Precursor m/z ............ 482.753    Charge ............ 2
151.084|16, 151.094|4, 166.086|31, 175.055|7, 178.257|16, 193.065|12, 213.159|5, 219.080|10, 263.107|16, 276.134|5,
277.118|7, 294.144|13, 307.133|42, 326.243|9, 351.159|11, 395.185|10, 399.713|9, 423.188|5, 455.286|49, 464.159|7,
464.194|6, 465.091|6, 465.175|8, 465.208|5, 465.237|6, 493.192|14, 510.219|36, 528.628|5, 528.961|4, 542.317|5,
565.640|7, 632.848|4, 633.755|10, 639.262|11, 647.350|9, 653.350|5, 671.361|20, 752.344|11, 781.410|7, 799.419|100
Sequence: VLLESEQF
Confidence in the match: near certain, 99%
Formula: C44H69N9O15
Monoisotopic mass: 963.4913 Da
Share of listed intensity explained: 59%
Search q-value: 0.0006
Protein match: Signal recognition particle 14 kDa protein (SRP14, P37108)
Taxon: Homo sapiens
Observed mass: 963.491 Da
Order not fixed by the main ion series: V1-L2
Assigned peaks: 166.086 is y1; 294.144 is y2; 423.188 is y3; 510.219 is y4; 639.262 is y5; 752.344 is y6; 213.159 is b2; 326.243 is b3; 455.286 is b4; 542.317 is b5; 671.361 is b6; 799.419 is b7; 276.134 is y2-H2O; 277.118 is y2-NH3; 493.192 is y4-NH3; 653.350 is b6-H2O; 781.410 is b7-H2O

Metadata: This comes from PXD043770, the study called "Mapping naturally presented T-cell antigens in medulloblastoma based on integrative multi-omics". The biological source of the sample is Homo sapiens. Protease digestion: not performed. Acquisition: CID on Orbitrap Fusion Lumos.